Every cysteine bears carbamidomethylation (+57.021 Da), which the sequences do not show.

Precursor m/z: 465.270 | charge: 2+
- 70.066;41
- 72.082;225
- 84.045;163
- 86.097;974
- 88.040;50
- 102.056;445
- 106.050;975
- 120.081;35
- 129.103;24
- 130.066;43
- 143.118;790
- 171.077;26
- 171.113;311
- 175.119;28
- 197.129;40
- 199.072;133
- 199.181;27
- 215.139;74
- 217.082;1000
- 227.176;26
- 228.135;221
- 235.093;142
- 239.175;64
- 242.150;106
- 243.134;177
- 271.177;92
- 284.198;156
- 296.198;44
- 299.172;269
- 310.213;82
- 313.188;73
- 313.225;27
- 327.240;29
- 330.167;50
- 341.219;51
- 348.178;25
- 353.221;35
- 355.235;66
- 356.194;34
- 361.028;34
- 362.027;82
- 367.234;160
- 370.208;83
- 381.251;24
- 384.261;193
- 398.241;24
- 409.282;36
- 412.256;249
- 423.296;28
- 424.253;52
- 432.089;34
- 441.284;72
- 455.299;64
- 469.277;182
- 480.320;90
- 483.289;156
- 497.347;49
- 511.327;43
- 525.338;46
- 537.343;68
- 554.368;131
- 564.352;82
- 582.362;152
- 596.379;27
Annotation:
m/z 106.050: y1
m/z 235.093: y2
m/z 348.178: y3
m/z 171.113: b2
m/z 228.135: b3
m/z 299.172: b4
m/z 412.256: b5
m/z 469.277: b6
m/z 582.362: b7
m/z 88.040: y1-H2O
m/z 217.082: y2-H2O
m/z 330.167: y3-H2O
m/z 564.352: b7-H2O
m/z 143.118: a2
m/z 271.177: a4
m/z 384.261: a5
m/z 441.284: a6
m/z 554.368: a7
m/z 199.181: internal-LI-CO
m/z 215.139: internal-IE-CO
m/z 227.176: internal-LI
m/z 242.150: internal-GAL
m/z 243.134: internal-IE
m/z 284.198: internal-LGL
m/z 341.219: internal-VGAL
m/z 355.235: internal-ALGL
m/z 72.082: Imm-V
m/z 84.045: Imm-E-H2O
m/z 86.097: Imm-L/I
m/z 102.056: Imm-E
Rank 1: AVGALGLIES - 0.99
Elemental formula: C41H72N10O14
Calculated monoisotopic mass: 928.5229 Da
Taxon: Frankia alni
Order not fixed by the main ion series: A1-V2

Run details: The sample is from Frankia alni ACN14a. Proteomic profiling of the nitrogen-fixing actinobacterium Frankia alni ACN14a to define proteins involved in its molecular dialogue with its actinorhizal plant host. Sample conditions: strain: ACN14a. The protease used was trypsin. Note that the instrument was Q Exactive.